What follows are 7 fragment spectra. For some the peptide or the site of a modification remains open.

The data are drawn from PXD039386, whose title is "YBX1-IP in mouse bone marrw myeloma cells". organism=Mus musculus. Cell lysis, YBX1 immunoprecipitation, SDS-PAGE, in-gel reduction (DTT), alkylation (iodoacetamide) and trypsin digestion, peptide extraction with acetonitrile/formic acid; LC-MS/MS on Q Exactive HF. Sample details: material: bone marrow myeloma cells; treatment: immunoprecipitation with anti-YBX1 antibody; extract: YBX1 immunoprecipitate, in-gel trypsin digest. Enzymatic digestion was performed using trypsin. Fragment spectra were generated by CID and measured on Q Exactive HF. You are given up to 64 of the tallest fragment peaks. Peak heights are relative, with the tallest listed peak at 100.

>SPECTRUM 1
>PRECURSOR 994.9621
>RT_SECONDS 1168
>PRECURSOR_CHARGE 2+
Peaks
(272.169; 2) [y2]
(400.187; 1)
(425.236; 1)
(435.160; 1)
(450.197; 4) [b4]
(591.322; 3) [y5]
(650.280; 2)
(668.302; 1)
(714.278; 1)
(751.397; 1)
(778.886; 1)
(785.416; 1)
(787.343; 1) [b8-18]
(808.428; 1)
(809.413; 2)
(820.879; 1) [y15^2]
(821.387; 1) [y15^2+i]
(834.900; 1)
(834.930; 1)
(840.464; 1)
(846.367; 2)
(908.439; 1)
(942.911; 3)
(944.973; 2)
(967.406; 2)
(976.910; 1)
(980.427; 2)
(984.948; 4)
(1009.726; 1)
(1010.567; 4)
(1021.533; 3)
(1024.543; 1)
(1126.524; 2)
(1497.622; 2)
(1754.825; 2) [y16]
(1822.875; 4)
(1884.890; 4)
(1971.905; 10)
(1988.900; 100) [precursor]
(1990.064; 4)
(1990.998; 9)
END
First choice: FSNTPNSGYSQSQFTAPR
Match probability: 80%
Next best: something unlisted (prob. 20%)

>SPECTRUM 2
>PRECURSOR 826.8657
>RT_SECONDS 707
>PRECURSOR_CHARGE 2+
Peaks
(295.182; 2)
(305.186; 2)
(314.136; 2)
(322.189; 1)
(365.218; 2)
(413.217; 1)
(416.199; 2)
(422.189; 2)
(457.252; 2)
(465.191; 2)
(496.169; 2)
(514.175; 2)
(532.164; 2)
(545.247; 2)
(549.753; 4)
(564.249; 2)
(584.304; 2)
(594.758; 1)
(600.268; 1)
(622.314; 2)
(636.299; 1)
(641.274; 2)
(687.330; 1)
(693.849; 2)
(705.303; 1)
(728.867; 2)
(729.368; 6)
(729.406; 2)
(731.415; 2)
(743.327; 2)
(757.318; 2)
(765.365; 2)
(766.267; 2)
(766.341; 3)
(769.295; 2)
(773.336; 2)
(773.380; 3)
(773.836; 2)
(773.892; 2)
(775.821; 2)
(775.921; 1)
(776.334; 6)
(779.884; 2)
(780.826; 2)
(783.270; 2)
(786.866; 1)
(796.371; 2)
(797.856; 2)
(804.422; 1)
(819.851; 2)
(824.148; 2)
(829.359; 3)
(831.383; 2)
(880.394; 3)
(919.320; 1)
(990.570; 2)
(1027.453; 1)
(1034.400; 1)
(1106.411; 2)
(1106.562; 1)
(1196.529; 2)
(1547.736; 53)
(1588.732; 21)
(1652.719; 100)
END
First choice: unknown

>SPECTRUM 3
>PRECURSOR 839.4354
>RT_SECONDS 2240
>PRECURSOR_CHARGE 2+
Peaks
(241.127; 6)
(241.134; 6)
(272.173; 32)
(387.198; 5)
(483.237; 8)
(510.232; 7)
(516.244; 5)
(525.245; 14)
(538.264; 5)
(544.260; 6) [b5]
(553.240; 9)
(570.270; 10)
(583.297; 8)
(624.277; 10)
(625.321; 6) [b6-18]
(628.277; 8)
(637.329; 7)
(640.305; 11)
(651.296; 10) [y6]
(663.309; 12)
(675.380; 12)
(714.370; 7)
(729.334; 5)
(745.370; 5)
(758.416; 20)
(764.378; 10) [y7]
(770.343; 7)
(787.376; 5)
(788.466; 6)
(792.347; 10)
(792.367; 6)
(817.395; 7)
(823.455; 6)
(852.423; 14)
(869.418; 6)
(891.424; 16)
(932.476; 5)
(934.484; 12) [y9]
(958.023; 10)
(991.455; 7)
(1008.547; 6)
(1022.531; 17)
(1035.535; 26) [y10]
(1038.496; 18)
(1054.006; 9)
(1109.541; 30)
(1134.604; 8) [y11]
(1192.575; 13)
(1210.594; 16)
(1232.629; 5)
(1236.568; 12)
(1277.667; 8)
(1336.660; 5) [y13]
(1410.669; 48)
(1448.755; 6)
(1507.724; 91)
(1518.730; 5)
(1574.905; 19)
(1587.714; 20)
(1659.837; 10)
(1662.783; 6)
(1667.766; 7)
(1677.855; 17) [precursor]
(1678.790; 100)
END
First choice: VELDSVTGLLSQSDSK
Match probability: 90%

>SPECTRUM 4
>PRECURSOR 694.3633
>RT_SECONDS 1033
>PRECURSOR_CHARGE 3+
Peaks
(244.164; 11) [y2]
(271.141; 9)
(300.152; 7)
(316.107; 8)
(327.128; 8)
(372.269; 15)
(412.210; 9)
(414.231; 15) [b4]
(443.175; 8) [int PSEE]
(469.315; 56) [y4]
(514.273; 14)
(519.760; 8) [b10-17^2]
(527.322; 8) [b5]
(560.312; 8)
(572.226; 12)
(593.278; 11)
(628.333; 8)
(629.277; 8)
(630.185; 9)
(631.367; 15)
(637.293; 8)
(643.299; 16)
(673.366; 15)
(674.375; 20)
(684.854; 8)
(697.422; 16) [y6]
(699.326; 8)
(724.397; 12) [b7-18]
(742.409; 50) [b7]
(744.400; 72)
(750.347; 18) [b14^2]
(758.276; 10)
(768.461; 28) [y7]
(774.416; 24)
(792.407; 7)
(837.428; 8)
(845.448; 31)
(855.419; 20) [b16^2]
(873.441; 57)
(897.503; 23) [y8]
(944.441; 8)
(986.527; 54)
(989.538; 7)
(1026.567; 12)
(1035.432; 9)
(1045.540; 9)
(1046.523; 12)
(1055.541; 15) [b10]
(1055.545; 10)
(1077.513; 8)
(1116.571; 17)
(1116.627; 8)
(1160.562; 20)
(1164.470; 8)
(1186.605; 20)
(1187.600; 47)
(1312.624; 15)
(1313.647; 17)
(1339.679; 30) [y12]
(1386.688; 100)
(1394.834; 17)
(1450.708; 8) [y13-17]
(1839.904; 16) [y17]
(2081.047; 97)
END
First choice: LKN[Deamidated]GLSQPSEEEADIPKPK
Match probability: 95%

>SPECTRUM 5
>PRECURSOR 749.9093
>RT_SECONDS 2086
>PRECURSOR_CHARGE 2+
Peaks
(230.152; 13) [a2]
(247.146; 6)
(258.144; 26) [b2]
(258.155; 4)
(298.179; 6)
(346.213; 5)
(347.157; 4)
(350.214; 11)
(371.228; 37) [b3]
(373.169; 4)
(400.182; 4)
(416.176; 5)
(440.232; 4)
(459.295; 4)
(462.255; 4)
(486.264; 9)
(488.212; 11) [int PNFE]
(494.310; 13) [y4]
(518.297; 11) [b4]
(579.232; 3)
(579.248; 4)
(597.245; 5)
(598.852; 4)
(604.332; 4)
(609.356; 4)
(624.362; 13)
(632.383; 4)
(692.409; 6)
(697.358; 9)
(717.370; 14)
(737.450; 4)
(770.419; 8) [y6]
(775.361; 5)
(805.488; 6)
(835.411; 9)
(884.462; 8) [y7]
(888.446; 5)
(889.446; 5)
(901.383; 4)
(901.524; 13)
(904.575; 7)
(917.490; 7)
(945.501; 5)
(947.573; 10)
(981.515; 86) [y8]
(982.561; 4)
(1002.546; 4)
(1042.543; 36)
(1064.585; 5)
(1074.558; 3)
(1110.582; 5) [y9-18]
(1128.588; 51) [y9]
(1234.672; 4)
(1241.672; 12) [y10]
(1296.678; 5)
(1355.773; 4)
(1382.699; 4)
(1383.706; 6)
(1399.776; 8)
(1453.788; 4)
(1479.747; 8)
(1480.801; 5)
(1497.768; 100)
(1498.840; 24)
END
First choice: [Carbamidomethyl]-SLIFPNFEPLHK
Match probability: 60%
Next best: something unlisted (prob. 40%)

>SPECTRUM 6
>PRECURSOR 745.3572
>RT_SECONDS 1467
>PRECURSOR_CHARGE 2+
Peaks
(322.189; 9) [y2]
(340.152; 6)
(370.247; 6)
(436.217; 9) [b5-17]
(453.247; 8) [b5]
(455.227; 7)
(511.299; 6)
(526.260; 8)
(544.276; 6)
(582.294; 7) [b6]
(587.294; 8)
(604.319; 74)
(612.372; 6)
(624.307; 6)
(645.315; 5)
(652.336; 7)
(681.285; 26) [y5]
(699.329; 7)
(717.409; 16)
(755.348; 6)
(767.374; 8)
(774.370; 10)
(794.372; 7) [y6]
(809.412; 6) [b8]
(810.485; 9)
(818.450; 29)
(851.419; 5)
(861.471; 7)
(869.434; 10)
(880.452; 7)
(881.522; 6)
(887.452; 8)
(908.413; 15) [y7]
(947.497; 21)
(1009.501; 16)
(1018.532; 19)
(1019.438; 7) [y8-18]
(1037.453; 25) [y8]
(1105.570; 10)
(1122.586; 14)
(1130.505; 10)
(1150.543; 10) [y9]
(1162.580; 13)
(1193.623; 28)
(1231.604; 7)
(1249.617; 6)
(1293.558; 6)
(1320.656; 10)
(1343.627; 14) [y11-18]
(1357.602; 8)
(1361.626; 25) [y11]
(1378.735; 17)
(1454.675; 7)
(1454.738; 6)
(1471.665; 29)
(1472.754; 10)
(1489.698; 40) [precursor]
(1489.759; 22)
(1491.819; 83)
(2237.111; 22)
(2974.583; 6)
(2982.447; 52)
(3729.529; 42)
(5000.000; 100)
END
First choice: AGT[Dehydrated]QIENIDEDFR
Match probability: 85%
Next best: something unlisted (prob. 15%)

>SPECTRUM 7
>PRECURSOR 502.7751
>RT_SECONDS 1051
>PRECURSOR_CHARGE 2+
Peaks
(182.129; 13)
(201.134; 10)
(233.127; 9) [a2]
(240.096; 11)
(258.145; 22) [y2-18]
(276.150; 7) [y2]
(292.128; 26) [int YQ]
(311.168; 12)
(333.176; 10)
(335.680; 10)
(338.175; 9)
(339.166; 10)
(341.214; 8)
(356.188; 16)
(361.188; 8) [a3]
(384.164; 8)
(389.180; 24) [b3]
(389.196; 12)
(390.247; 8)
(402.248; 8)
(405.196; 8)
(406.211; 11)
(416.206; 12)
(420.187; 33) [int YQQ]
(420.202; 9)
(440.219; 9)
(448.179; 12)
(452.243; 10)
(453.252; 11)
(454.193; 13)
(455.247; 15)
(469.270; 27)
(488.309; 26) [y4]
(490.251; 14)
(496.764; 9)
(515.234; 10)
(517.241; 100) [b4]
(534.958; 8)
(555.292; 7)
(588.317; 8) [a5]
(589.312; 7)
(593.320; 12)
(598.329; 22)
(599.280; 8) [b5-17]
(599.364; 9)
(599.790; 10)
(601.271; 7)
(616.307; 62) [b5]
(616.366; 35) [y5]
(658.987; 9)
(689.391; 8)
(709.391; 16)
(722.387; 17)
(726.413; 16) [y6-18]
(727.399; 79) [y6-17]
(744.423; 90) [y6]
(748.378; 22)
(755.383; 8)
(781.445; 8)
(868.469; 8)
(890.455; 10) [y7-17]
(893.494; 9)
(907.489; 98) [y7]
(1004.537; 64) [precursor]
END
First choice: PYQQVIEK
Match probability: 99%